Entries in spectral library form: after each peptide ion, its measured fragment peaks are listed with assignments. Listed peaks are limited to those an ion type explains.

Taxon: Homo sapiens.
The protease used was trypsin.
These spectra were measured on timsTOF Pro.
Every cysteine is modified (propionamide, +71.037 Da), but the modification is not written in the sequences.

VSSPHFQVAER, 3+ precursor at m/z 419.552
    Peak: 983.493 / 7 <y8>
    Peak: 886.448 / 24 <y7>
    Peak: 749.393 / 100 <y6>
    Peak: 732.362 / 6 <y6-NH3>
    Peak: 602.326 / 44 <y5>
    Peak: 585.301 / 3 <y5-NH3>
    Peak: 579.286 / 14 <y10^2>
    Peak: 492.258 / 16 <y8^2>
    Peak: 483.751 / 5 <y8-NH3^2>
    Peak: 474.266 / 16 <y4>
    Peak: 443.733 / 56 <y7^2>
    Peak: 435.214 / 6 <y7-NH3^2>
    Peak: 375.206 / 4 <y3>
    Peak: 358.169 / 8 <y3-NH3>
    Peak: 235.117 / 12 <internal PH>
Match confidence: near certain, 99%

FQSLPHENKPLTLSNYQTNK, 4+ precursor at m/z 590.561
    Peak: 1278.664 / 23 <y11>
    Peak: 1068.529 / 53 <y9>
    Peak: 967.479 / 43 <y8>
    Peak: 950.457 / 9 <y8-NH3>
    Peak: 933.974 / 14 <y16-NH3^2>
    Peak: 854.401 / 100 <y7>
    Peak: 837.375 / 33 <y7-NH3>
    Peak: 836.387 / 15 <y7-H2O>
    Peak: 767.367 / 56 <y6>
    Peak: 760.901 / 11 <y13^2>
    Peak: 653.327 / 37 <y5>
    Peak: 628.994 / 52 <y16^3+i>
    Peak: 628.660 / 29 <y16^3>
    Peak: 606.300 / 41 <internal PHENK>
    Peak: 509.245 / 26 <internal HENK>
    Peak: 490.264 / 18 <y4>
    Peak: 478.204 / 13 <internal PHEN>
    Peak: 473.238 / 41 <y4-NH3>
    Peak: 435.236 / 88 <internal SLPH>
    Peak: 393.178 / 11 <internal YQT>
    Peak: 363.173 / 17 <b3>
    Peak: 362.206 / 21 <y3>
    Peak: 345.156 / 14 <b3-H2O>
    Peak: 312.191 / 15 <internal PLT>
    Peak: 276.137 / 25 <b2>
Match confidence: near certain, 99%